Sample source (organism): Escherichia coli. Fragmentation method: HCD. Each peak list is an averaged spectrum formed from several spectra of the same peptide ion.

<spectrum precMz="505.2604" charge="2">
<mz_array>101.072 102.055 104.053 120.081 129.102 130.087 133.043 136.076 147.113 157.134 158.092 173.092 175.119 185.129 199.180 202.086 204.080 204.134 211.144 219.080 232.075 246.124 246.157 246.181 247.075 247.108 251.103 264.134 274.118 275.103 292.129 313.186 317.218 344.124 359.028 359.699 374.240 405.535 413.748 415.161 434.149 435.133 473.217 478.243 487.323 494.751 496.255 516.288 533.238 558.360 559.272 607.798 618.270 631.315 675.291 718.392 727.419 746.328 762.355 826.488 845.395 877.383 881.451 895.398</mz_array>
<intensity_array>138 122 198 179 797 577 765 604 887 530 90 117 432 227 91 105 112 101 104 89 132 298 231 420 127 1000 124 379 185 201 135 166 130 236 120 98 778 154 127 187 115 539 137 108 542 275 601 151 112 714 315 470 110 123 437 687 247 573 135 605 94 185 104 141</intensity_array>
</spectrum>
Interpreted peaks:
mz,ion
147.113,y1
246.181,y2
317.218,y3
374.240,y4
487.323,y5
558.360,y6
718.392,y7
359.699,y7²⁺
881.451,y8
292.129,b2
129.102,y1-H2O
130.087,y1-NH3
274.118,b2-H2O
275.103,b2-NH3
434.149,b3-H2O
435.133,b3-NH3
618.270,b5-H2O
675.291,b6-H2O
746.328,b7-H2O
845.395,b8-H2O
101.072,a1
264.134,a2
496.255,parent-H2O²⁺
157.134,internal AL-CO
185.129,internal AL
204.080,internal C[+57.0215]A-CO
232.075,internal C[+57.0215]A
313.186,internal ALGA
133.043,imm. C(cam)
136.076,imm. Y
Candidate: QYC[+57.0215]ALGAVK (prob. 0.99)
Theoretical neutral mass: 1008.5063 Da
Matched intensity: 62%
Backbone bonds with an ion: 8 of 8